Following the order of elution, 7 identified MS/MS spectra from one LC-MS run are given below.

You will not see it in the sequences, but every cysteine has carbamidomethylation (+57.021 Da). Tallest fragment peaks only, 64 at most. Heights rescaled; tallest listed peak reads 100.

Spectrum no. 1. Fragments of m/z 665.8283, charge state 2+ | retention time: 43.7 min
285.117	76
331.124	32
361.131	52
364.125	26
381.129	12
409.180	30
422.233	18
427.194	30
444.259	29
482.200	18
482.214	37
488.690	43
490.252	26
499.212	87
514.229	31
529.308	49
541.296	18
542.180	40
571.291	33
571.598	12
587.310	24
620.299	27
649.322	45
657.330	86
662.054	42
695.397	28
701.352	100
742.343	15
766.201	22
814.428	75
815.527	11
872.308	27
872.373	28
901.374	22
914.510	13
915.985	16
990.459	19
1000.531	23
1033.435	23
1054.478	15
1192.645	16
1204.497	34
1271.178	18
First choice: GDGTSVINPDDIK
Probability: 90%
Lower-ranked matches: none found
Assigned peaks: 331.12 is b4+, 490.25 is y4+, 499.21 is b6-H2O+, 571.29 is y11-NH3++, 587.31 is y5+, 701.35 is y6+, 814.43 is y7+, 1000.53 is y9+

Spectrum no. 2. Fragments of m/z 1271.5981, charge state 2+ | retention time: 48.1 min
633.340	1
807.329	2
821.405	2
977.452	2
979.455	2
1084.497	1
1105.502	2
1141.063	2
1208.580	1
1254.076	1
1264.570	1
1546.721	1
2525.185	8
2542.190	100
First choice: MMLNESTGIQTQQTSATSGNSSIR
Probability: 90%
Lower-ranked matches: none found
Assigned peaks: 633.34 is y6+, 807.33 is b7+, 821.41 is y8+, 977.45 is b9+, 1105.50 is b10+, 1208.58 is y12+, 2542.19 is precursor+

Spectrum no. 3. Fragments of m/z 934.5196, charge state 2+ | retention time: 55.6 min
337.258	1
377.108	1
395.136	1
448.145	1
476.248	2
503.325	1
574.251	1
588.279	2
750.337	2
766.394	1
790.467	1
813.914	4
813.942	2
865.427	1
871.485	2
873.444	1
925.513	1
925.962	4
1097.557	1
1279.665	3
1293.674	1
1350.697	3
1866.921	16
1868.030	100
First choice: KILYACDTLSLSSIKR
Probability: 90%
Lower-ranked matches: none found
Assigned peaks: 337.26 is b3-H2O+, 503.33 is y4+, 790.47 is y7+, 813.94 is y14++, 925.51 is precursor-H2O++, 1279.67 is y11+, 1350.70 is y12+, 1868.03 is precursor+

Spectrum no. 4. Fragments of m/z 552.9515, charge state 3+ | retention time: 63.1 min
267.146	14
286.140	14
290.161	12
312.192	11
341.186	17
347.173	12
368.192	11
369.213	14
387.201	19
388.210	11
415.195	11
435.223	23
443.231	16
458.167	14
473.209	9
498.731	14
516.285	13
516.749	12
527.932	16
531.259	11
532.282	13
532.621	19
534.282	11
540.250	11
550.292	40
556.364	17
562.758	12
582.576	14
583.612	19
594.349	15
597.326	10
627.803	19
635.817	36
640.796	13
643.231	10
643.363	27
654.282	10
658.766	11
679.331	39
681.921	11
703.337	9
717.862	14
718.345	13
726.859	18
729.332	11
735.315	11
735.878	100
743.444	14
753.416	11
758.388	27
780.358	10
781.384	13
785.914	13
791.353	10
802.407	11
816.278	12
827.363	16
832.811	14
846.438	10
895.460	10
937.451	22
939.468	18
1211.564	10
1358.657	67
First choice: SVLSYAVHSYFQQK
Probability: 90%
Lower-ranked matches: none found
Assigned peaks: 369.21 is b4-H2O+, 435.22 is LSYA internal, 532.28 is b5-H2O+, 550.29 is b5+, 627.80 is b11++, 635.82 is y10++, 679.33 is y11++, 726.86 is y12-H2O++, 735.88 is y12++, 937.45 is y7+

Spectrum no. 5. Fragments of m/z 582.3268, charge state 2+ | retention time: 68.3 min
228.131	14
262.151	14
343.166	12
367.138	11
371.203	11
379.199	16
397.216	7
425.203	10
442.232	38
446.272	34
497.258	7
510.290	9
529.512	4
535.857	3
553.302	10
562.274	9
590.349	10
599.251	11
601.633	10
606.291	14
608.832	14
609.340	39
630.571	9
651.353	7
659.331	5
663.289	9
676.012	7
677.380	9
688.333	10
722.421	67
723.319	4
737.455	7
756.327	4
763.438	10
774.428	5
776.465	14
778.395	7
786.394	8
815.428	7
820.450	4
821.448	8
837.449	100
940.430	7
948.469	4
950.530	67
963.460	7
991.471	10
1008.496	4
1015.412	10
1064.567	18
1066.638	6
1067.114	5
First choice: VNLDIYLASR
Probability: 99%
Lower-ranked matches: none found
Assigned peaks: 262.15 is y2+, 425.20 is b4-NH3+, 442.23 is b4+, 446.27 is y4+, 609.34 is y5+, 722.42 is y6+, 837.45 is y7+, 950.53 is y8+, 1064.57 is y9+

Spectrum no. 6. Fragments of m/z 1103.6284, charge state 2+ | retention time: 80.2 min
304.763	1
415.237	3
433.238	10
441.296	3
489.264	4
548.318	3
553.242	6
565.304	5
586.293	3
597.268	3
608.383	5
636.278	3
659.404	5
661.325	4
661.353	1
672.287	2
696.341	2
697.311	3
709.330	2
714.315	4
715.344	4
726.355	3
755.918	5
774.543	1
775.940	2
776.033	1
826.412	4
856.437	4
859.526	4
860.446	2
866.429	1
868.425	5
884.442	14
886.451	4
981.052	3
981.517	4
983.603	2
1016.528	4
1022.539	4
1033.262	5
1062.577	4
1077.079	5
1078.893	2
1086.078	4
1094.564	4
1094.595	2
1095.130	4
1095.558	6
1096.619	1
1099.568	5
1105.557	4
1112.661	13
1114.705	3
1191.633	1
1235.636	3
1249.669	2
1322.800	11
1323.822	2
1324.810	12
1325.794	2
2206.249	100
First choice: GLVSDQNGLPLPGVSIIIQGTK
Probability: 90%
Lower-ranked matches: none found
Assigned peaks: 433.24 is y4+, 548.32 is y11-NH3++, 659.40 is y6+, 697.31 is b7-NH3+, 859.53 is y8+, 866.43 is b9-H2O+, 884.44 is b9+, 1094.60 is b11+, 1112.66 is y11+, 1191.63 is b12+, 1322.80 is y13+, 2206.25 is precursor+

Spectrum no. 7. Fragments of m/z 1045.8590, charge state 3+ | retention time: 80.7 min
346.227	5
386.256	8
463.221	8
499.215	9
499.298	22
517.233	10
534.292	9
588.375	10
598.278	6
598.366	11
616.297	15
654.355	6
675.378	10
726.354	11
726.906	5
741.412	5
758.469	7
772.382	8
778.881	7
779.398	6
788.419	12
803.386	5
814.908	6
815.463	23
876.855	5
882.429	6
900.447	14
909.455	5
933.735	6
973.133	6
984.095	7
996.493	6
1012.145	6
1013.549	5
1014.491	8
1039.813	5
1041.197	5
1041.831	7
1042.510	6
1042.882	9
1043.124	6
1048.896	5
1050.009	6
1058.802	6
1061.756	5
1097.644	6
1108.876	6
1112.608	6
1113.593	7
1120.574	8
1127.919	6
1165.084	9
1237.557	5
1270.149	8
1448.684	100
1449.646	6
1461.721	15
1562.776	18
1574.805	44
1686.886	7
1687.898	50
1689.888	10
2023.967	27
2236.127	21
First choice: TENTAVANVLVYEGLLPCADCSGIQTVLK
Probability: 90%
Lower-ranked matches: none found
Assigned peaks: 463.22 is YEGL internal, 499.22 is b5-H2O+, 517.23 is b5+, 588.38 is y5+, 598.28 is b6-H2O+, 616.30 is b6+, 758.47 is y7+, 772.38 is y14-H2O++, 882.43 is b9-H2O+, 900.45 is b9+, 996.49 is b10-NH3+, 1112.61 is b11+, 1120.57 is y10+, 1448.68 is y13+, 1461.72 is b14+, 1574.81 is b15+, 1687.90 is b16+, 2023.97 is y18+, 2236.13 is y20+

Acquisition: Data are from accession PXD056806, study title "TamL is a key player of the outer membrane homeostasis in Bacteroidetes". organism=Flavobacterium johnsoniae. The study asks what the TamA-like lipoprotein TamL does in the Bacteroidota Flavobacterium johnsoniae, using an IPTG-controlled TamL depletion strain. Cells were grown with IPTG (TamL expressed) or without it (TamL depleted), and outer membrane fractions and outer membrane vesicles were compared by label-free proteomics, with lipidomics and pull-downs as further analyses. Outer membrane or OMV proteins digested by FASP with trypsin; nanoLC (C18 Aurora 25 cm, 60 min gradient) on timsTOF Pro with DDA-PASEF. Sample conditions: medium: CYE medium. The protease used was trypsin. Mass spectrometer: timsTOF Pro.